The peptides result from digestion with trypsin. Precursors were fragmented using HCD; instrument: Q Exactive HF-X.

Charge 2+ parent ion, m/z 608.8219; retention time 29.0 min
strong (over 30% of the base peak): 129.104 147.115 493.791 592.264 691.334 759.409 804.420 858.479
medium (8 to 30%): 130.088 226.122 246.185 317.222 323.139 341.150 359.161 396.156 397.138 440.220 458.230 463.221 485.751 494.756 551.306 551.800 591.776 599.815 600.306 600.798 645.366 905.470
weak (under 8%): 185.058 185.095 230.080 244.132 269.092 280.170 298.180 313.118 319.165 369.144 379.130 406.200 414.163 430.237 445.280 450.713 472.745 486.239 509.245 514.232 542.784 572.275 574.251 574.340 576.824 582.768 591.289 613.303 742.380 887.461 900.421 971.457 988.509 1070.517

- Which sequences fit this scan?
  DDKVNAEQAVK [almost certain, 99%]

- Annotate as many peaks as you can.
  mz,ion
129.104,y1-H2O
130.088,y1-NH3
147.115,y1
244.132,int(DK)
246.185,y2
317.222,y3
341.150,b3-H2O
359.161,b3
430.237,a4
440.220,b4-H2O
445.280,y4
450.713,b8^2
458.230,b4
493.791,y9^2
551.306,y10^2
572.275,b5
599.815,precursor-H2O^2
600.306,precursor-NH3^2
645.366,y6
742.380,y7-NH3
759.409,y7
858.479,y8
900.421,b8
971.457,b9
1070.517,b10

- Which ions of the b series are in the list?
  b3, b4, b5, b8, b9 and b10.

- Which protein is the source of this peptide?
  Phosphoenolpyruvate-protein phosphotransferase (ptsP, A0AB35G1P4, Leuconostoc gelidum), residues 96 to 106 (not unique: other genes encoding it, 1).

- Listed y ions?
  y1, y2, y3, y4, y6, y7, y8, y9 and y10.